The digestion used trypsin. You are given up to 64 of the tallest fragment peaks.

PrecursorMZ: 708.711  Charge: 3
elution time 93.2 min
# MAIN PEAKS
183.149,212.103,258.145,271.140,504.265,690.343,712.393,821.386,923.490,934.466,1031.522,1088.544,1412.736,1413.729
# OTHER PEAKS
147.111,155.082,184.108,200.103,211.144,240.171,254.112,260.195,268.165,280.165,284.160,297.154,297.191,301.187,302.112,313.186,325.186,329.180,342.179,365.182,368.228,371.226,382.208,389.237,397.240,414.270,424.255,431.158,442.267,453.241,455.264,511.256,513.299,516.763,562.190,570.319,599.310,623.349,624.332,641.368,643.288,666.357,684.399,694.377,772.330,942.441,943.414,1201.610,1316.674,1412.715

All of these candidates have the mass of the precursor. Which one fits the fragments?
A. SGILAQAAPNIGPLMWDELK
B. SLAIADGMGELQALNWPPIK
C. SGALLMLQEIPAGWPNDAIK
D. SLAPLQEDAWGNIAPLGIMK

SGILAQAAPNIGPLMWDELK, labeled A.

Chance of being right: 0.99
Fragment matches: 147.111 (y1), 260.195 (y2), 389.237 (y3), 504.265 (y4), 690.343 (y5), 821.386 (y6), 934.466 (y7), 1031.522 (y8), 1088.544 (y9), 1201.610 (y10), 1412.715 (y12), 258.145 (b3), 371.226 (b4), 442.267 (b5), 570.319 (b6), 641.368 (b7), 712.393 (b8), 923.490 (b10), 424.255 (b5-H2O), 623.349 (b7-H2O), 624.332 (b7-NH3), 694.377 (b8-H2O), 414.270 (a5), 684.399 (a8), 155.082 (int. GP), 183.149 (int. PL-CO), 184.108 (int. PN-CO), 200.103 (int. AQ), 211.144 (int. PL), 212.103 (int. PN), 268.165 (int. IGP), 271.140 (int. AQA), 302.112 (int. WD), 313.186 (int. LAQ), 325.186 (int. PNI), 342.179 (int. AQAA), 382.208 (int. PNIG), 562.190 (int. MWDE), 643.288 (int. PLMWD), 772.330 (int. PLMWDE)